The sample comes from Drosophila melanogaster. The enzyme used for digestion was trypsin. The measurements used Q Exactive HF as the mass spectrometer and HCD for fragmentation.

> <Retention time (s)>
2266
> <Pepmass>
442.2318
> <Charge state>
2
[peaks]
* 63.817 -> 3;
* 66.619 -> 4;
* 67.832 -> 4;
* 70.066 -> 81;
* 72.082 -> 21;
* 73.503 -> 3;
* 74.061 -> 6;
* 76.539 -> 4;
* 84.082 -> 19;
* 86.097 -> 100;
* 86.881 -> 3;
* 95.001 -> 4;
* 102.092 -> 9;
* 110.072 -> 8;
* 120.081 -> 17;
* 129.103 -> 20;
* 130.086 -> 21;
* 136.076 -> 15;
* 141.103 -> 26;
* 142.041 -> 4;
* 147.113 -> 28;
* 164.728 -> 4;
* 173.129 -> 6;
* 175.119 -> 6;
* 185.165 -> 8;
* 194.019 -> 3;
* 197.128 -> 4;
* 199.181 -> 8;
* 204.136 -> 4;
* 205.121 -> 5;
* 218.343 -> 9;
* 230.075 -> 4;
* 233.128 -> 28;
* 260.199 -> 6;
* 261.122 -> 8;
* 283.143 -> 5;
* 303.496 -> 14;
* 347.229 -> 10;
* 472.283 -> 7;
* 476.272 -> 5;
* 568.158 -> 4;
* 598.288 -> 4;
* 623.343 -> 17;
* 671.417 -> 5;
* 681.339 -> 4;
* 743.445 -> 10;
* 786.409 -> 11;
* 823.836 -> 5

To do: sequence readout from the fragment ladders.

The precursor has m/z 442.2318 and charge 2+, which gives a neutral mass of 882.449 Da.

y ions in order from the C-terminus, measured from water plus a proton (19.018):
y1 147.113: +128.095 = K
y2 260.199: +113.086 = L/I
y3 347.229: +87.030 = S
y4 476.272: +129.043 = E
y5 623.343: +147.071 = F
y6 786.409: +163.066 = Y
Step from the last y ion to MH+: 97.05 = P

The matched peptide reads PYFESIK and has a calculated mass of 882.449 Da. The masses do not tell L from I, so that choice is not read from the ladders.

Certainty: near certain, 99%
Fragment assignments:
m/z 147.113: y1
m/z 260.199: y2
m/z 347.229: y3
m/z 476.272: y4
m/z 623.343: y5
m/z 786.409: y6
m/z 261.122: b2
m/z 129.103: y1-H2O
m/z 130.086: y1-NH3
m/z 233.128: a2
m/z 70.066: Imm-P
m/z 84.082: Imm-K-NH3
m/z 86.097: Imm-L/I
m/z 120.081: Imm-F
m/z 136.076: Imm-Y